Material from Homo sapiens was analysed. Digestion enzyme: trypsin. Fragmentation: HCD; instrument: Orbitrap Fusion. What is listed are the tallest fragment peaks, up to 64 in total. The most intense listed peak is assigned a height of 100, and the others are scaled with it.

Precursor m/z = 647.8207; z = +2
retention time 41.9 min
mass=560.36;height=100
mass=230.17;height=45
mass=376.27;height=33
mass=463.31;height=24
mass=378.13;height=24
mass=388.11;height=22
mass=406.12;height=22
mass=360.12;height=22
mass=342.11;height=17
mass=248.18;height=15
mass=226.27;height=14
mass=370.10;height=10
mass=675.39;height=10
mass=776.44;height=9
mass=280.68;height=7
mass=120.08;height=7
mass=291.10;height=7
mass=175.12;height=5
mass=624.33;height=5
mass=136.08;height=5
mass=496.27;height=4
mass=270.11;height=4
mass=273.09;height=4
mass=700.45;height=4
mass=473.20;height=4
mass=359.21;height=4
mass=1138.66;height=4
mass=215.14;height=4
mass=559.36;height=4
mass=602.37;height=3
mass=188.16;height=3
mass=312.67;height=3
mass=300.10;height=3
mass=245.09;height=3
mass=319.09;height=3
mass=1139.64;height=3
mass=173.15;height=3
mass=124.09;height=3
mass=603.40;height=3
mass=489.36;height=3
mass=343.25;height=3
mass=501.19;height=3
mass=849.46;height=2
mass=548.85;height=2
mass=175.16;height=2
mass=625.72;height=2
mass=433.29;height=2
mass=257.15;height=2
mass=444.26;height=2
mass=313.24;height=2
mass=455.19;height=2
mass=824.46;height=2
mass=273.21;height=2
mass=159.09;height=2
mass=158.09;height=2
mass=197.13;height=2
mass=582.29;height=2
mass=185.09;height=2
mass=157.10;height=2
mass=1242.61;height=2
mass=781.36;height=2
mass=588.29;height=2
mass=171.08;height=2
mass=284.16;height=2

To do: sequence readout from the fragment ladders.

Precursor (2+) at m/z 647.8207: neutral mass 1293.627 Da.

y series | from C-terminus | start H2O + H+ (19.018):
y1 376.27: +357.25 = K(+229.16)
y2 463.31: +87.04 = S
y3 560.36: +97.05 = P
y4 675.39: +115.03 = D
y5 776.44: +101.05 = T
Last y ion to MH+: 518.19 = a gap (residues unknown)

b ions: N-terminus first, starting mass one proton (1.007):
b? 319.09: +318.08 = a gap (residues unknown)
b? 406.12: +87.03 = S

From b 406.12, y 776.44 and the neutral mass: 113.08 = L/I

Reading, N- to C-terminus: [318.08 Da]SLTDPSK[TMT6plex] (unresolved stretches are given as masses). Each L may be isoleucine.

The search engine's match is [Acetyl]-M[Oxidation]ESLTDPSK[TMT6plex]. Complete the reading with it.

Gap 318.08 -> [Acetyl]-M[Oxidation]E (318.089)
Peptide mass: 1293.633 Da (calculated).

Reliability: 99%
Interpreted peaks: 560.36 = y3, 230.17 = intact tag, 376.27 = y1, 463.31 = y2, 378.13 = a3, 388.11 = b3-H2O, 406.12 = b3, 675.39 = y4, 776.44 = y5, 291.10 = a2, 215.14 = int(LT), 319.09 = b2, 501.19 = b4-H2O, 197.13 = int(LT-H2O), 185.09 = int(PS), 157.10 = int(PS-CO)